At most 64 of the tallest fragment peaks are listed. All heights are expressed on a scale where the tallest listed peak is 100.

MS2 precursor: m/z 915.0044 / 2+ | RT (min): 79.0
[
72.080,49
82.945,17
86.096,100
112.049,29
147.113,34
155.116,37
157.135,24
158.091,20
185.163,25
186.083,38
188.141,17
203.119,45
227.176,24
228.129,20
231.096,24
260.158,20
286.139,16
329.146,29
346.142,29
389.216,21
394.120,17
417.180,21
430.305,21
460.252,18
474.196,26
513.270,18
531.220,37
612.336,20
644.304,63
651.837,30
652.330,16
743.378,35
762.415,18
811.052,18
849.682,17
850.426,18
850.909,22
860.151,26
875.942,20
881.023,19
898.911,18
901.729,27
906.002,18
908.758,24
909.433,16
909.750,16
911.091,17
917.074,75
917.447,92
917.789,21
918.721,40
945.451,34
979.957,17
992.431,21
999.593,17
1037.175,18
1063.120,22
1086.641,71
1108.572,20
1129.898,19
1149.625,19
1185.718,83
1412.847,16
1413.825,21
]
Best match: VMDAGGLVSDDIILGLIK
ID confidence: high, 99%
Close rivals: none found
Modified residues: none
Monoisotopic mass: 1828.0016 Da
Precursor error: -4.0 ppm
Explained intensity: 38%
Cleavages seen: 10 of 17
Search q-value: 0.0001
From protein: Adenylate kinase (adk, G4SVV7)
Protein's organism: Methylotuvimicrobium alcaliphilum
Fragment assignments:
- 147.11: y1
- 430.31: y4
- 999.59: y9
- 1086.64: y10
- 1185.72: y11
- 1412.85: y14
- 346.14: b3
- 417.18: b4
- 474.20: b5
- 531.22: b6
- 644.30: b7
- 743.38: b8
- 945.45: b10
- 203.12: a2
- 906.00: parent-H2O++
- 72.08: immonium V
- 86.10: immonium L/I

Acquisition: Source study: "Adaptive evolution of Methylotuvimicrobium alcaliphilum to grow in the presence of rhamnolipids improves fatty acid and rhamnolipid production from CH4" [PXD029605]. Sampled organism(s): Methylotuvimicrobium alcaliphilum 20Z. The study asks how a Methylotuvimicrobium alcaliphilum strain adapted by laboratory evolution to tolerate rhamnolipids differs from its parent when grown on methane without rhamnolipids. The wild-type and adapted (DASS) strains were grown in triplicate in Pi medium under methane–air, and cells were harvested at 24 and 48 h for whole-proteome analysis. Proteomic results were combined with metabolite and fatty acid measurements. Digestion enzyme: trypsin. The peptides were measured on 6550 iFunnel Q-TOF LC/MS.